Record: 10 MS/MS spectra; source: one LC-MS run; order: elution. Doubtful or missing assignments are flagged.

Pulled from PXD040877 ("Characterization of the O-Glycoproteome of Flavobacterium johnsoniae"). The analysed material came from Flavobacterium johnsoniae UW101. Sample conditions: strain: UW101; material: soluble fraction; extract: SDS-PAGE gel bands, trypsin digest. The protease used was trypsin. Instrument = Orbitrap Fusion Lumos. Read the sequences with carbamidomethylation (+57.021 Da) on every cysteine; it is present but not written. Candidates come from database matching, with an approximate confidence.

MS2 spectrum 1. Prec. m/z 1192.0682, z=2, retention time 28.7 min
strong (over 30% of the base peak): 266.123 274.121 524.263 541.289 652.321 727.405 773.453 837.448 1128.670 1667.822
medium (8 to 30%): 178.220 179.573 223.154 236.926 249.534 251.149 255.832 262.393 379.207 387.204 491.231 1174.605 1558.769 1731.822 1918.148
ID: (carb)-VMIHQPSGGAQGVATDM(ox)EINLR
Est. probability: 35%
Peak labels:
  274.121 b2
  379.207 int IHQ
  387.204 b3
  524.263 b4
  652.321 b5
  727.405 y6-CH4SO
  1667.822 y17-CH4SO
  1731.822 y17

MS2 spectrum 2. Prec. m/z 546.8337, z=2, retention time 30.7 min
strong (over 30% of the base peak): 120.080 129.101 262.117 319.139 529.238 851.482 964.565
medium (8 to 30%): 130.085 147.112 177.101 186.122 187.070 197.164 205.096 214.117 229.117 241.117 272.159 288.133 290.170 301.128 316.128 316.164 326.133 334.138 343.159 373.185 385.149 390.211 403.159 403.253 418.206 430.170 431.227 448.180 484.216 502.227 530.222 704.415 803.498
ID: KLFSTLLE(me)K
Est. probability: 90%
Peak labels:
  120.080 F immonium
  129.101 y1-H2O
  130.085 y1-NH3
  147.112 y1
  272.159 y2-H2O
  290.170 y2
  403.253 y3
  704.415 y6
  803.498 b7
  851.482 y7
  964.565 y8

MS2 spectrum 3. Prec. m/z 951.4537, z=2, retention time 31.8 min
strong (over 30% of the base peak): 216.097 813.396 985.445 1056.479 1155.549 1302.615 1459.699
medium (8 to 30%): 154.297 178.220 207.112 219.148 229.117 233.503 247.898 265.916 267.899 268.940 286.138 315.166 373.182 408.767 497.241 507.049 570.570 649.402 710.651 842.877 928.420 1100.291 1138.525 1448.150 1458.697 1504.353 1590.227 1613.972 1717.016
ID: TNVEGVFVAGDAAD(-h2o)HVYR
Est. probability: 80%
Peak labels:
  216.097 b2
  229.117 int VE
  286.138 int VEG
  315.166 b3
  813.396 y7
  928.420 y8
  985.445 y9
  1056.479 y10
  1138.525 y11-NH3
  1155.549 y11
  1302.615 y12
  1458.697 y14
  1459.699 y14+i

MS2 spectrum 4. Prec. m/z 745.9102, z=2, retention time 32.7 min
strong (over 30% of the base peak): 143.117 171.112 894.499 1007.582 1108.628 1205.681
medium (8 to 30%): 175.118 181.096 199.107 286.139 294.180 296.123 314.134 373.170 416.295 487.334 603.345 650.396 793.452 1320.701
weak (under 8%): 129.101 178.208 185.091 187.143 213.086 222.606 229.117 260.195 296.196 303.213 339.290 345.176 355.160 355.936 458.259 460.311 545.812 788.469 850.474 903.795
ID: GIDPTITE(me)YALKR
Est. probability: 90%
Peak labels:
  143.117 a2
  171.112 b2
  175.118 y1
  181.096 int PT-H2O
  185.091 int DP-CO
  199.107 int PT
  213.086 int DP
  229.117 int ID
  286.139 b3
  296.123 int DPT-H2O
  303.213 y2
  314.134 int DPT
  416.295 y3
  487.334 y4
  545.812 y9-H2O^2
  603.345 y10^2
  650.396 y5
  793.452 y6
  894.499 y7
  1007.582 y8
  1108.628 y9
  1205.681 y10
  1320.701 y11

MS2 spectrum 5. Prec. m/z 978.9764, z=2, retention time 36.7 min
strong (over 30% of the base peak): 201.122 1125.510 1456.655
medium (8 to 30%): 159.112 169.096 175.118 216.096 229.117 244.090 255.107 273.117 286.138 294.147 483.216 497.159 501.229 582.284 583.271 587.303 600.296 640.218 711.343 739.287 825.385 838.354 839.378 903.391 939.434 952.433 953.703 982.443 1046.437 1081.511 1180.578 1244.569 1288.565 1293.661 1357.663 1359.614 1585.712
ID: DLGNTVIVVE(me)HDEDIM(ox)K
Est. probability: 80%
Close rivals: DLGNTVIVVEHDE(me)DIM(ox)K, 5%
Peak labels under the best match:
  201.122 a2
  229.117 b2
  255.107 int GNT-H2O
  273.117 int GNT
  286.138 b3
  294.147 y2
  483.216 b5-H2O
  497.159 int HDED
  501.229 b5
  582.284 b6-H2O
  583.271 b6-NH3
  587.303 y5-CH4SO
  600.296 b6
  903.391 y7
  982.443 y8-CH4SO
  1046.437 y8
  1081.511 y9-CH4SO
  1180.578 y10-CH4SO
  1244.569 y10
  1293.661 y11-CH4SO
  1357.663 y11

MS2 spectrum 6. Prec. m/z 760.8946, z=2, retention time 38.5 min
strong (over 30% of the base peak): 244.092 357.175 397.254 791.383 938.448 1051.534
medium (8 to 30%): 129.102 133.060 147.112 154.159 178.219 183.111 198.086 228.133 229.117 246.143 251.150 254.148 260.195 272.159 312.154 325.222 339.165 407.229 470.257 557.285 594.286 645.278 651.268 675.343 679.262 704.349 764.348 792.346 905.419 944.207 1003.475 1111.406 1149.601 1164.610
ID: LN(deam)QIIFSFCHLK
Est. probability: 90%
Close rivals: LNQ(deam)IIFSFCHLK, 10%
Peak labels under the best match:
  129.102 y1-H2O
  147.112 y1
  229.117 b2
  244.092 int N(deam)Q
  251.150 int HL
  260.195 y2
  339.165 b3-H2O
  357.175 b3
  397.254 y3
  470.257 b4
  557.285 y4
  704.349 y5
  791.383 y6
  938.448 y7
  1051.534 y8
  1164.610 y9

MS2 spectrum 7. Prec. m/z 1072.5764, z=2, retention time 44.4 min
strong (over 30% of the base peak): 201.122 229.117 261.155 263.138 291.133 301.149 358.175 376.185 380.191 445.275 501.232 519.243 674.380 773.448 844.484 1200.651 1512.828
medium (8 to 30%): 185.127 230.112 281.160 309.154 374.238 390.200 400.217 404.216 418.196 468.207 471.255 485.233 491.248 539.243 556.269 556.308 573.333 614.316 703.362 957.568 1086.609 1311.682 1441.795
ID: EVFE(me)IALQNEIAVTQAINK
Est. probability: 90%
Peak labels:
  185.127 int IA
  201.122 a2
  229.117 b2
  230.112 int TQ
  261.155 y2
  263.138 int FE(me)-CO
  291.133 int FE(me)
  301.149 int TQA
  358.175 b3-H2O
  374.238 y3
  376.185 b3
  390.200 int VFE(me)
  400.217 int AVTQ
  404.216 int FE(me)I
  445.275 y4
  485.233 int LQNE
  491.248 a4
  501.232 b4-H2O
  519.243 b4
  556.308 y5-NH3
  573.333 y5
  614.316 b5-H2O
  674.380 y6
  703.362 b6
  773.448 y7
  844.484 y8
  957.568 y9
  1086.609 y10
  1200.651 y11
  1311.682 y12-NH3
  1441.795 y13
  1512.828 y14

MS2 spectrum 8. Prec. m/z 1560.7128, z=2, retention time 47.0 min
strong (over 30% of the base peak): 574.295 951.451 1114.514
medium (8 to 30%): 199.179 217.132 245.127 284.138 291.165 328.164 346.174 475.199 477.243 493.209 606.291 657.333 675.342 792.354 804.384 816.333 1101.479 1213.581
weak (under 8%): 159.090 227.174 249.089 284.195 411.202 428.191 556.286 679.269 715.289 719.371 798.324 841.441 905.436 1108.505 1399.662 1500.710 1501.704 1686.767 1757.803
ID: IIGEPFTM(ox)PSGDTAGETWVYFETPWGSK picked at isotope +1
Est. probability: 98%
Peak labels:
  159.090 W immonium
  199.179 a2
  217.132 int PF-CO
  227.174 b2
  245.127 int PF
  249.089 int TM(ox)
  284.138 int PW
  284.195 b3
  291.165 y3
  328.164 int PFT-H2O
  346.174 int PFT
  428.191 int PWGS
  477.243 y4
  493.209 int PFTM(ox)
  556.286 y5-H2O
  574.295 y5
  657.333 y6-H2O
  675.342 y6
  804.384 y7
  841.441 b8-CH4SO
  905.436 b8
  951.451 y8
  1114.514 y9
  1213.581 y10
  1399.662 y11
  1500.710 y12
  1501.704 y12+i
  1686.767 y14
  1757.803 y15

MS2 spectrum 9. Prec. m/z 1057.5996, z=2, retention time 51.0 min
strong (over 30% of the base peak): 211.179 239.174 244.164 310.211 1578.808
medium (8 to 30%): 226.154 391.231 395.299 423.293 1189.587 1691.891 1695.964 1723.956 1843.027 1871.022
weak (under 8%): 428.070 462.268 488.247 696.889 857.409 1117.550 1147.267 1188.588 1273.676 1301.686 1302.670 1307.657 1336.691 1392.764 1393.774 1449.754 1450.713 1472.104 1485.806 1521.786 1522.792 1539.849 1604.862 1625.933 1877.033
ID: (+26)-LVAILGGQETIRDFIAFPK
Est. probability: 85%
Peak labels:
  211.179 a2
  226.154 y2-H2O
  239.174 b2
  244.164 y2
  310.211 b3
  391.231 y3
  395.299 a4
  423.293 b4
  462.268 y4
  696.889 b13^2
  1336.691 y11
  1392.764 b13
  1393.774 b13+i
  1521.786 y13
  1522.792 b14-NH3
  1539.849 b14
  1578.808 y14
  1691.891 y15
  1695.964 a16
  1723.956 b16
  1843.027 a17
  1871.022 b17

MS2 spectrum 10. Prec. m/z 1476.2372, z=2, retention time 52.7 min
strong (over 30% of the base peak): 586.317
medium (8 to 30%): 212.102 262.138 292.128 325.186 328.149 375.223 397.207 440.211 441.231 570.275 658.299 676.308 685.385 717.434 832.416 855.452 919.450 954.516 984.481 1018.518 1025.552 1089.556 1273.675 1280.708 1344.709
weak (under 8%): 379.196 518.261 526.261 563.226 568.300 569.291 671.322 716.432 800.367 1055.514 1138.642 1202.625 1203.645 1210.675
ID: LGTSFGMPTELETEIAALAVSM(ox)VPNIDK picked at isotope +1
Est. probability: 90%
Peak labels:
  212.102 int PN
  262.138 y2
  292.128 int SFG
  325.186 int PNI
  328.149 int PTE
  375.223 y3
  440.211 int PNID
  441.231 int PTEL
  568.300 y5-H2O
  569.291 y5-NH3
  570.275 int PTELE
  586.317 y5
  671.322 int PTELET
  676.308 b7-H2O
  685.385 y6
  832.416 y7
  855.452 y8-CH4SO
  919.450 y8
  954.516 y9-CH4SO
  1018.518 y9
  1025.552 y10-CH4SO
  1089.556 y10
  1138.642 y11-CH4SO
  1273.675 y12
  1280.708 y13-CH4SO
  1344.709 y13